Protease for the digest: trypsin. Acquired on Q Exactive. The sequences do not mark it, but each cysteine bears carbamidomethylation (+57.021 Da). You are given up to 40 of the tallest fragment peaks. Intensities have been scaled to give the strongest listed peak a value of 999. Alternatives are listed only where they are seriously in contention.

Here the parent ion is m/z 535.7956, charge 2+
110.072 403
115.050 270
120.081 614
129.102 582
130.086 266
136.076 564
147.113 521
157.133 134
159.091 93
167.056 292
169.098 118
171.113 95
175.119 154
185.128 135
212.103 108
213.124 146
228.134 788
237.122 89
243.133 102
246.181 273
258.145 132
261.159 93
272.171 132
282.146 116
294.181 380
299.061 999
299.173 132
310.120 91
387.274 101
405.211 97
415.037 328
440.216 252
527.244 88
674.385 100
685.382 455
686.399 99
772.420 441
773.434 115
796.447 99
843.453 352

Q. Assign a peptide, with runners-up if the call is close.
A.
1) [+43.0058]-ALASPNLDVK (85%)

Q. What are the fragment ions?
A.
228.134,b2
129.102,y1-H2O
147.113,y1
685.382,y6
772.420,y7
843.453,y8
246.181,y2
115.050,b1
130.086,y1-NH3
440.216,internal-PNLD
299.173,b3

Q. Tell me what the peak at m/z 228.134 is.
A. You are looking at b2 at m/z 228.134, which corresponds to the first 2 residues (AL), charge 1+.

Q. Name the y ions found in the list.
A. y1, y2, y6, y7 and y8.